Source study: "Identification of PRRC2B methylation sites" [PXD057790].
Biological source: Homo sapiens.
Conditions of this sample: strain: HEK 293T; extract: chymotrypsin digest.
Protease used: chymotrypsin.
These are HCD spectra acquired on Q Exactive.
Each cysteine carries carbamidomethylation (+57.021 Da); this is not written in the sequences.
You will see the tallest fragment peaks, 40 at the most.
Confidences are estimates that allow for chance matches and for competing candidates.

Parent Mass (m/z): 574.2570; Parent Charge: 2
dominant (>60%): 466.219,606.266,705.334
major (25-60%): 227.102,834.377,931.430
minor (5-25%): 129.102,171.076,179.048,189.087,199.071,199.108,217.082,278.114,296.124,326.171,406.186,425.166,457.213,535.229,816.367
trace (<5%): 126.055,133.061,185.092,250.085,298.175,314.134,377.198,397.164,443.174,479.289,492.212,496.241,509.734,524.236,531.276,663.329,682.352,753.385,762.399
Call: ESPEVAERAC
Confidence in the match: confident, 99%
Chemical formula: C45H74N14O19S | Calculated mass: 1146.4975 Da | Precursor mass error: +1.7 ppm | Cleavages seen: 9 of 9 | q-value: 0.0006 | Protein's organism: Homo sapiens | Specificity: one end was not made by the enzyme | Stretches of unproven order: none
Interpreted peaks: 179.048 (y1), 185.092 (int SP), 189.087 (a2), 199.071 (b2-H2O), 199.108 (int PE-CO), 217.082 (b2), 227.102 (int PE), 250.085 (y2), 296.124 (b3-H2O), 314.134 (b3), 326.171 (int PEV), 406.186 (y3), 425.166 (b4-H2O), 443.174 (b4), 457.213 (y8-H2O++), 466.219 (y8++), 509.734 (y9++), 524.236 (b5-H2O), 535.229 (y4), 606.266 (y5), 682.352 (int PEVAER), 705.334 (y6), 816.367 (y7-H2O), 834.377 (y7), 931.430 (y8)